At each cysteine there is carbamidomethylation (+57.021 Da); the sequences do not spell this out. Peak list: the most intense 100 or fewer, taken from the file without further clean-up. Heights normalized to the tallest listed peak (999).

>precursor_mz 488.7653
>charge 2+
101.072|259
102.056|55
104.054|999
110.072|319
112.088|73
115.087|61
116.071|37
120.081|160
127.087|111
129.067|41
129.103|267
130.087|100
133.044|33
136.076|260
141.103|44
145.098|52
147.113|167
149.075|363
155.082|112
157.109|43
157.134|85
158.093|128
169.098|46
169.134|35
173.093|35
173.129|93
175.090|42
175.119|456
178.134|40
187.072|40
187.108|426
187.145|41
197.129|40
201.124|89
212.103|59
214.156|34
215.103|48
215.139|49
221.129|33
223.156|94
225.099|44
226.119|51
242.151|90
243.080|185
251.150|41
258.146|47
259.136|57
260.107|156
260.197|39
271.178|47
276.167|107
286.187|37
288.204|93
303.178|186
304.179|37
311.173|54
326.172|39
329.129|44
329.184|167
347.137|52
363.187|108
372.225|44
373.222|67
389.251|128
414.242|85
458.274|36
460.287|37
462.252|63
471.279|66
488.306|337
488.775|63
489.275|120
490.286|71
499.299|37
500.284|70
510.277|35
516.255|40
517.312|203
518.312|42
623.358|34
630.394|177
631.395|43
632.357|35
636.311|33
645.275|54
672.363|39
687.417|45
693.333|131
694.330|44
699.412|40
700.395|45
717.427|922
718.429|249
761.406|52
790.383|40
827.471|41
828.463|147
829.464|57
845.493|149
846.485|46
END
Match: MQSLQITR (very strong)
Modifications: none
Calculated monoisotopic mass: 975.5172 Da
Share of listed intensity explained: 51%
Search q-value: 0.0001
Protein: Signal recognition particle subunit SRP68 (NCU10927, A7UWE1)
Residues whose order the peaks leave open: none
Peaks accounted for:
101.072  imm. Q
104.054  imm. M
112.088  imm. R-NH3
157.109  y1-H2O
158.093  y1-NH3
173.129  internal SL-CO
175.119  y1
187.145  internal IT-CO
197.129  internal IT-H2O
201.124  internal SL
214.156  internal LQ-CO
215.139  internal IT
242.151  internal LQ
243.080  b2-NH3
260.107  b2
276.167  y2
311.173  internal QSL-H2O
329.129  b3-H2O
329.184  internal QSL
347.137  b3
372.225  y3-NH3
389.251  y3
414.242  y7-H2O 2+
499.299  y4-H2O
500.284  y4-NH3
517.312  y4
518.312  y4 M+1
630.394  y5
631.395  y5 M+1
699.412  y6-H2O
700.395  y6-NH3
717.427  y6
718.429  y6 M+1
827.471  y7-H2O
828.463  y7-NH3
829.464  y7-NH3 M+1
845.493  y7

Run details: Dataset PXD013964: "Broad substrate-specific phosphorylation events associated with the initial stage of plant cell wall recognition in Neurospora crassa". The sample material stems from Neurospora crassa. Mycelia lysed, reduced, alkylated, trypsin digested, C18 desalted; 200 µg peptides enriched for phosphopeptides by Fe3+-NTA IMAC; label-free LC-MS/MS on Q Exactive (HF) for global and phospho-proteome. Sample conditions: strain: FGSC 2489; genotype: wild type; medium: Vogel's salts, pre-grown on 2% sucrose; treatment: D-xylose; dose: 2 mM; time: 2 minute. Proteolysis: trypsin.